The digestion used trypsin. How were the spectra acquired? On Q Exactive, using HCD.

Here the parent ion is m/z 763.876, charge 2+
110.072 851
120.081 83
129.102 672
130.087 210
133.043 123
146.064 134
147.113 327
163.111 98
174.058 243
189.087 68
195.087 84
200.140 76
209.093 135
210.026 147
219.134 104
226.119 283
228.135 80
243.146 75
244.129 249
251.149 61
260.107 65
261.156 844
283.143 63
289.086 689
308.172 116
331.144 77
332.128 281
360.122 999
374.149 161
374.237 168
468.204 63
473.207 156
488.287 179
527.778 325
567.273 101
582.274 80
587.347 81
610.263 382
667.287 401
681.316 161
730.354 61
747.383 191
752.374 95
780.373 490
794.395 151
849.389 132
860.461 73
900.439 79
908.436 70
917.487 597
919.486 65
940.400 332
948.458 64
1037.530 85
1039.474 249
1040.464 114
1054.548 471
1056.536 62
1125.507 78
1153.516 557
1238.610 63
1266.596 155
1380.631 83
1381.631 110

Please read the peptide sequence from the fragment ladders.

The precursor ion at m/z 763.876 carries charge 2+, so its neutral mass is 1525.737 Da.

y series, read from the C-terminus, starting from water plus a proton (19.018):
y1 147.113: +128.095 = K
y2 261.156: +114.043 = N
y3 374.237: +113.081 = L/I
y4 488.287: +114.050 = N
y5 587.347: +99.060 = V
y6 747.383: +160.036 = C(+57.02)
y7 860.461: +113.078 = L/I
y8 917.487: +57.026 = G
y9 1054.548: +137.061 = H
Beyond the last y ion, up to the whole peptide (MH+): 472.20 = an unresolved gap

Reading the b ions from the N-terminus, with a proton (1.007) as the start:
b1 174.058: +173.051 = M with the terminal +42.01
b2 289.086: +115.028 = D
b3 360.122: +71.036 = A
b4 473.207: +113.085 = L/I
b5 610.263: +137.056 = H
b6 667.287: +57.024 = G
b7 780.373: +113.086 = L/I
b8 940.400: +160.027 = C(+57.02)
b9 1039.474: +99.074 = V
b10 1153.516: +114.042 = N
b11 1266.596: +113.080 = L/I
b12 1380.631: +114.035 = N
Difference between MH+ less water and the last b ion: 128.10 = K

The spectrum matches [+42.0106]-MDALHGIC[+57.0215]VNINK, whose calculated mass is 1525.738 Da. Caveat: nothing in these steps tells L from I.

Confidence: firm
Assignments: imm. H = 110.072; y1-H2O = 129.102; y1-NH3 = 130.087; imm. C(cam) = 133.043; a1 = 146.064; y1 = 147.113; b1 = 174.058; internal HG = 195.087; internal NI-CO = 200.140; internal NI = 228.135; y2-H2O = 243.146; y2-NH3 = 244.129; internal LH = 251.149; internal C[+57.0215]V = 260.107; y2 = 261.156; b2 = 289.086; internal LHG = 308.172; internal GIC[+57.0215] = 331.144; a3 = 332.128; b3 = 360.122; internal C[+57.0215]VN = 374.149; y3 = 374.237; internal HGIC[+57.0215] = 468.204; b4 = 473.207; y4 = 488.287; y9 2+ = 527.778; a5 = 582.274; y5 = 587.347; b5 = 610.263; b6 = 667.287; y6-NH3 = 730.354; y6 = 747.383; a7 = 752.374; b7 = 780.373; y7 = 860.461; y8 = 917.487; b8 = 940.400; y9-NH3 = 1037.530; b9 = 1039.474; y9 = 1054.548; b10 = 1153.516; a11 = 1238.610; b11 = 1266.596; b12 = 1380.631; b12 isotope = 1381.631